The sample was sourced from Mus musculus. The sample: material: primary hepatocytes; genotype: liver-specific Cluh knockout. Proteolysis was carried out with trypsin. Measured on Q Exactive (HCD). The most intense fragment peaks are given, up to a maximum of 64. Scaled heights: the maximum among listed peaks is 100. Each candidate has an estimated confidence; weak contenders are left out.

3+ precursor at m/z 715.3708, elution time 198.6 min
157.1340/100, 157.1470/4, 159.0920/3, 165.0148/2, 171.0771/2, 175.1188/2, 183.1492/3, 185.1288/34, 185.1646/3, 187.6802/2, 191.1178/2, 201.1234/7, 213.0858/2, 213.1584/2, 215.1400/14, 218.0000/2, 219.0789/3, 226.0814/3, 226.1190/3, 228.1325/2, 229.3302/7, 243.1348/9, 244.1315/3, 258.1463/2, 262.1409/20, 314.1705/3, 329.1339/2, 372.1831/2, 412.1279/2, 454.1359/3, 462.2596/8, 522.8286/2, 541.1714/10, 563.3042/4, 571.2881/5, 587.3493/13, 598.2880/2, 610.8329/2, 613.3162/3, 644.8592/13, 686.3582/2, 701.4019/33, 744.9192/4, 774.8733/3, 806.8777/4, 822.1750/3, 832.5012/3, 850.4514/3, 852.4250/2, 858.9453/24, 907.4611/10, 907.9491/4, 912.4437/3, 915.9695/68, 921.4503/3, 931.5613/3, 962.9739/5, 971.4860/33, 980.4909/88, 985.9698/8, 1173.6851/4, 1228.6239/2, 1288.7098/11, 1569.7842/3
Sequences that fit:
1. ALENN[Ammonia-loss]MSLDEIVRLTSIDK | 70%
Annotation: 157.13 = a2, 980.49 = y17 2+, 915.97 = y16 2+, 185.13 = b2, 701.40 = y12 2+, 971.49 = y17-H2O 2+, 858.95 = y15 2+, 262.14 = y2, 215.14 = int. LT, 644.86 = y11 2+, 587.35 = y10 2+, 1288.71 = y11, 907.46 = y16-NH3 2+, 243.13 = int. LE, 462.26 = y4, 201.12 = int. SL, 1173.69 = y10, 744.92 = y13 2+, 563.30 = y5, 832.50 = y7, 244.13 = y2-H2O, 931.56 = y8, 219.08 = int. MS, 314.17 = b3, 185.16 = int. IV-CO, 522.83 = y9 2+, 213.16 = int. IV